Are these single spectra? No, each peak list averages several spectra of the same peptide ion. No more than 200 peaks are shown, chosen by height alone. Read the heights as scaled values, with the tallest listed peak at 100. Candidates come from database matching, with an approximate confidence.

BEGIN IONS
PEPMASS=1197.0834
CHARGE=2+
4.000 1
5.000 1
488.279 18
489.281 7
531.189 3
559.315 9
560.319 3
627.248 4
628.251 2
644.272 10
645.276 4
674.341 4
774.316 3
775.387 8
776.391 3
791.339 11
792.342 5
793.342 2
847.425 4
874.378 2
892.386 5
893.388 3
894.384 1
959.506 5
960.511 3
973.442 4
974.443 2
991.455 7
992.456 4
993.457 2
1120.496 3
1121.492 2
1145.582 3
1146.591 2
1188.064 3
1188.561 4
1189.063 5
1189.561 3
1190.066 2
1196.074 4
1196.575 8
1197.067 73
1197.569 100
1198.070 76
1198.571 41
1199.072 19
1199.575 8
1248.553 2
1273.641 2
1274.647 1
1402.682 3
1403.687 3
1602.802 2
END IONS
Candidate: GC(+57.02)GQQLFTVEQWLATDAPPFK (high)
Mods: carbamidomethylation on C2 | Elemental formula: C109H161N27O32S | Intensity explained: 91% | Residues whose order the peaks leave open: G1-Q5, L13-A14, P18-K21
Ion assignments:
488.28,y4
559.32,y5
674.34,y6
775.39,y7
959.51,y9
1145.58,y10
1273.64,y11
1402.68,y12
1602.80,y14
531.19,b5
644.27,b6
791.34,b7
892.39,b8
991.46,b9
1120.50,b10
1248.55,b11
627.25,b6-NH3
774.32,b7-NH3
874.38,b8-H2O
973.44,b9-H2O
1188.06,precursor-H2O(2+)
1197.07,precursor(2+)
489.28,y4+i
560.32,y5+i
628.25,b6-NH3+i
645.28,b6+i
776.39,y7+i
792.34,b7+i
793.34,b7+2i
893.39,b8+i
894.38,b8+2i
960.51,y9+i
974.44,b9-H2O+i
992.46,b9+i
993.46,b9+2i
1121.49,b10+i
1146.59,y10+i
1188.56,precursor-H2O(2+)+i
1189.06,precursor-H2O(2+)+2i
1189.56,precursor-H2O(2+)+3i
1197.57,precursor(2+)+i
1198.07,precursor(2+)+2i
1198.57,precursor(2+)+3i
1274.65,y11+i
1403.69,y12+i

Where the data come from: The sample derives from Zea mays. Fragmentation was done with CID.